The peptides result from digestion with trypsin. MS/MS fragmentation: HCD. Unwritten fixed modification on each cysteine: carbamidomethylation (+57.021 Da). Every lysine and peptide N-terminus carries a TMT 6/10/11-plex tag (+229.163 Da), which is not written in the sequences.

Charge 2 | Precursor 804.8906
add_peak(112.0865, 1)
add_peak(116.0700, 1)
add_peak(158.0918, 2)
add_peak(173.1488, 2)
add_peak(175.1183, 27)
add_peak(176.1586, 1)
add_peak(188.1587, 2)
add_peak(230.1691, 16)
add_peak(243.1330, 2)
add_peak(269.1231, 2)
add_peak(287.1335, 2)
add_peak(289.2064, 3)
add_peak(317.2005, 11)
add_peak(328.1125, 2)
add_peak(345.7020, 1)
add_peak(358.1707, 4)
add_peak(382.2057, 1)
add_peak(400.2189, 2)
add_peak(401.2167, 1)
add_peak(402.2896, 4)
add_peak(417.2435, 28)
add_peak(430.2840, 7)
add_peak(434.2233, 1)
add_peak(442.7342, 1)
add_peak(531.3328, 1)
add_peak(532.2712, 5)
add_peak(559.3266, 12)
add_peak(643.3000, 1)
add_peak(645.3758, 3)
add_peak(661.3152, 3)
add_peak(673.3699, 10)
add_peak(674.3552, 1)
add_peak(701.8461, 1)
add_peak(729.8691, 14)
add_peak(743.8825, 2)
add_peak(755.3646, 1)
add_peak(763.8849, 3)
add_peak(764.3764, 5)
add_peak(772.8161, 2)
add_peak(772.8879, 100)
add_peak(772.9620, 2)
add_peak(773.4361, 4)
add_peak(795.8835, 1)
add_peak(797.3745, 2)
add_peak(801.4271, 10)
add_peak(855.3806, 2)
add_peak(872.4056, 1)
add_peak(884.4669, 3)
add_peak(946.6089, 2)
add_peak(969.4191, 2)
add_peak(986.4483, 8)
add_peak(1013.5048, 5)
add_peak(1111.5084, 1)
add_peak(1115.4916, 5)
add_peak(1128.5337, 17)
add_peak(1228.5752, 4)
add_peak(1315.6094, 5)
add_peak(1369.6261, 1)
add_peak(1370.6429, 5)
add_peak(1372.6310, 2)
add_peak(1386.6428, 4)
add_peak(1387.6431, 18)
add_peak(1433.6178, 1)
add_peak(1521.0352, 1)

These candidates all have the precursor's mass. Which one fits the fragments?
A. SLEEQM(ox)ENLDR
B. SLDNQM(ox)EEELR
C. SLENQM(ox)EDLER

The answer is C.

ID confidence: 99%
Identified fragments: p-CH4SO++ = 772.8879, y_3 = 417.2435, y_1 = 175.1183, b_8-CH4SO = 1128.5337, intact tag = 230.1691, b_3 = 559.3266, b_1 = 317.2005, b_4 = 673.3699, b_5 = 801.4271, y_8-CH4SO = 986.4483, b_2 = 430.2840, y_4 = 532.2712, y_9-CH4SO = 1115.4916, b_7-CH4SO = 1013.5048, y_10-CH4SO = 1228.5752, a_5 = 773.4361, a_2 = 402.2896, b_6-CH4SO = 884.4669, a_1 = 289.2064, a_4 = 645.3758, y_5 = 661.3152, y_3-NH3 = 400.2189, y_1-NH3 = 158.0918, y_2-NH3 = 287.1335, y_7-CH4SO = 872.4056, immonium R-NH3 = 112.0865, p-H2O++ = 795.8835, a_3 = 531.3328, y_5-H2O = 643.3000